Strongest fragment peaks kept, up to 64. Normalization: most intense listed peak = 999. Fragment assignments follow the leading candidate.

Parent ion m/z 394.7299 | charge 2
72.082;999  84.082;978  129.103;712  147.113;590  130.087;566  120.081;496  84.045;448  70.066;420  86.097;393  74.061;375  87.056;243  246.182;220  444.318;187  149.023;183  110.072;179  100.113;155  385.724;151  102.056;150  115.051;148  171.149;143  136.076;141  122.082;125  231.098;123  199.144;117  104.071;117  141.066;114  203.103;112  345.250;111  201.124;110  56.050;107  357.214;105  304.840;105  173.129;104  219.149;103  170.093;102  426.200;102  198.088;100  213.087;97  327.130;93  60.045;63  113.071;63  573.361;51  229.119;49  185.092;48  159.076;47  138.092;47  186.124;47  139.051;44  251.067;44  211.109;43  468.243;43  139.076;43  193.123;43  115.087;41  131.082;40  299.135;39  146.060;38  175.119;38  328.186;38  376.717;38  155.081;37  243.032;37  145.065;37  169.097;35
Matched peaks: Imm-V 72.082, Imm-T 74.061, Imm-E-H2O 84.045, Imm-K-NH3 84.082, a2 87.056, Imm-E 102.056, b2 115.051, y1-H2O 129.103, y1-NH3 130.087, y1 147.113, b3-H2O 198.088, y2 246.182, b4-H2O 327.130, EVV internal 328.186, y3 345.250, y7-H2O++ 357.214, prec-H2O++ 385.724, b5-H2O 426.200, y4 444.318, y5 573.361
Putative IDs:
1) GGTEVVVK, near certain, 99%
Molecular formula: C34H61N9O12
Precursor error: +1.6 ppm
Intensity explained: 58%
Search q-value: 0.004
Termini: one end was not made by the enzyme
Stretches of unproven order: none

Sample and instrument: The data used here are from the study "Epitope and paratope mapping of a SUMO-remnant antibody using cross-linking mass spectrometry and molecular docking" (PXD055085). In terms of species, the sample is from Oryctolagus sp. 'Rabbit_OD'. Sample conditions: material: purified SUMO-remnant antibody; dose: 1 µg antibody; extract: trypsin digest. For digestion, trypsin was used. The data were collected using HCD fragmentation.